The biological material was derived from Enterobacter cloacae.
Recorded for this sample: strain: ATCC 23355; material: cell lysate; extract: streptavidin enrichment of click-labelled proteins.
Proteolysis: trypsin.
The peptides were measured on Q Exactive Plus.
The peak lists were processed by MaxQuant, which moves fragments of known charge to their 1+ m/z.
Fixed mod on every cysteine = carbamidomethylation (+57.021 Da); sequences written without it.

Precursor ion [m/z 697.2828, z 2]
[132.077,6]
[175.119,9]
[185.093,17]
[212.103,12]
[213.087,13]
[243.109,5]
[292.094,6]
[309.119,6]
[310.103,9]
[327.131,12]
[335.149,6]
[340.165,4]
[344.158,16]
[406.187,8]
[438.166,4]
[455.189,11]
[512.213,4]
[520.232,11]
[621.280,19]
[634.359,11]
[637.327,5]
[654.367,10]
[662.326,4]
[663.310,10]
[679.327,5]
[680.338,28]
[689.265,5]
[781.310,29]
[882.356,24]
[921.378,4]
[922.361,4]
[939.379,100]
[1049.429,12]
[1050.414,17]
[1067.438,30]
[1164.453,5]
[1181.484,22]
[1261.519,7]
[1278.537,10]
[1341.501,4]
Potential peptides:
1) DPNQGTCTNACR: very strong
Mods: only the fixed ones
Monoisotopic mass: 1392.5510 Da
Mass error: +0.0 ppm
Share of listed intensity explained: 78%
Bond coverage: 11 of 11
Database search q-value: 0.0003
Precursor neutral mass: 1392.551 Da
Order taken from the database: none
What each peak is: 175.12 = y1; 185.09 = a2; 212.10 = int(PN); 213.09 = b2; 243.11 = int(NQ); 309.12 = b3-H2O; 310.10 = b3-NH3; 327.13 = b3; 335.15 = y2; 340.17 = int(PNQ); 406.19 = y3; 438.17 = b4-NH3; 455.19 = b4; 512.21 = b5; 520.23 = y4; 621.28 = y5; 781.31 = y6; 882.36 = y7; 922.36 = y8-NH3; 939.38 = y8; 1049.43 = y9-H2O; 1050.41 = y9-NH3; 1067.44 = y9; 1164.45 = y10-NH3; 1181.48 = y10; 1261.52 = y11-NH3; 1278.54 = y11